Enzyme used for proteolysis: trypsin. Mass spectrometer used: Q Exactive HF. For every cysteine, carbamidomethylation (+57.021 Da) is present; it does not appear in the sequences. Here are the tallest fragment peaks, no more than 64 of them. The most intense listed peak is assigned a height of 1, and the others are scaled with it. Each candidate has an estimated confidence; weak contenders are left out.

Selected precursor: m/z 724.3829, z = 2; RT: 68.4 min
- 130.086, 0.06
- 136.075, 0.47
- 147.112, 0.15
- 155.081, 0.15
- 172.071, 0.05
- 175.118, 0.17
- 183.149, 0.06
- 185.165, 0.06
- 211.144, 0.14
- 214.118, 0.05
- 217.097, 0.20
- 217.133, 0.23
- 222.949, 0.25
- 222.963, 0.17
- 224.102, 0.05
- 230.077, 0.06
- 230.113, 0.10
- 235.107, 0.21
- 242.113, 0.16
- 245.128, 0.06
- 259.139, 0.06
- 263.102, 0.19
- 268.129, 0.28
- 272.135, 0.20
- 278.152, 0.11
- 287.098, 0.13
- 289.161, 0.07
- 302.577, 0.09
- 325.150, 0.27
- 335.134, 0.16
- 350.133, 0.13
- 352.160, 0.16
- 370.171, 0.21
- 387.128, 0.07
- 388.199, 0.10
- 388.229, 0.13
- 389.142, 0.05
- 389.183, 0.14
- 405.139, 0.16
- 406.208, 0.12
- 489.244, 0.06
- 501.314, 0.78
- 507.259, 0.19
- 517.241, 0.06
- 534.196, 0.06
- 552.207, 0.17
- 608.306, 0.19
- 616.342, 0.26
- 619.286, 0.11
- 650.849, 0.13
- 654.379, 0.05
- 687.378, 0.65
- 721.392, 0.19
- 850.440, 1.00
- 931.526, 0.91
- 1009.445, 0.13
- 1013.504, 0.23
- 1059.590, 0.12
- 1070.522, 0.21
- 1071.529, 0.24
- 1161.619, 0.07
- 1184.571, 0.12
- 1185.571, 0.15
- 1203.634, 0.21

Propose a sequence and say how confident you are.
{"FPGSQPILTTQMK": "secure, 99%"}

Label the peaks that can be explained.
130.086 is y1-NH3+, 147.112 is y1+, 217.133 is a2+, 224.102 is internal PGS-H2O, 242.113 is internal PGS, 245.128 is b2+, 278.152 is y2+, 370.171 is internal PGSQ, 388.199 is y3-H2O+, 389.183 is b4+, 406.208 is y3+, 489.244 is y4-H2O+, 507.259 is y4+, 517.241 is b5+, 608.306 is y5+, 650.849 is y12++, 654.379 is internal PILTTQ, 721.392 is y6+, 931.526 is y8+, 1059.590 is y9+, 1203.634 is y11+
Further peaks fit a co-eluting peptide: FDNGYYADLVNR, 2+, precursor 723.84. Ions: 175.118 is y1+, 263.102 is b2+, 289.161 is y2+, 388.229 is y3+, 501.314 is y4+, 616.342 is y5+, 687.378 is y6+, 850.440 is y7+, 1013.504 is y8+, 1070.522 is y9+, 1184.571 is y10+